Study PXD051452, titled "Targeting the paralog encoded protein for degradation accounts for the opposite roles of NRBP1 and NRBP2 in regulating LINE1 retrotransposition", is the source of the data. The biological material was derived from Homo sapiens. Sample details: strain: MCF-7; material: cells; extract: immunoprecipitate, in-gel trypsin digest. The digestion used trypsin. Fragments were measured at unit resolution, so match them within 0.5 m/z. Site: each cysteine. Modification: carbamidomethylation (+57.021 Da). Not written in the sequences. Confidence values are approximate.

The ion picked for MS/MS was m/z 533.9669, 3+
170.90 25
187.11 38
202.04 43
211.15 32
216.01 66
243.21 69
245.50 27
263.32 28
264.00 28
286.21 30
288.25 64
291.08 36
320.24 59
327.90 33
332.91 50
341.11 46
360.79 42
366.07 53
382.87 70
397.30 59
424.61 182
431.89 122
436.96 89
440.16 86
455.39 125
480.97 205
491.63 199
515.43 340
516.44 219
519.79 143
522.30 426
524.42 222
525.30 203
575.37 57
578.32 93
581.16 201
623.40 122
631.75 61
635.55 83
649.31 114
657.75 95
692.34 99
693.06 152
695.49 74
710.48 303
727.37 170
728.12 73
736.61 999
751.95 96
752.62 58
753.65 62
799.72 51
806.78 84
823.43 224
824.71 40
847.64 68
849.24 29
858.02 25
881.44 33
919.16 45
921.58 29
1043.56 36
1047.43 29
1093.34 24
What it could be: {"KPLTLSLHGW[+3.9949]TGTGK": "60%"}
Precursor neutral mass: 1598.879 Da
Labelled peaks:
ion	m/z
y7	710.48
y8 2+ +H	424.61
y9 2+ +L	480.97
y10 +S	1047.43
y10 2+	524.42
y11 2+ +L	581.16
y14 2+ +PLT	736.61
y14 3+	491.63
b4	440.16
b7 +LSL	753.65
y2-NH3	187.11
y3-NH3	288.25
y7-H2O	692.34
y10-H2O 2+	515.43
b6-NH3	623.40
b8-H2O 2+	436.96
b14 2+ or y14-H2O 2+	727.37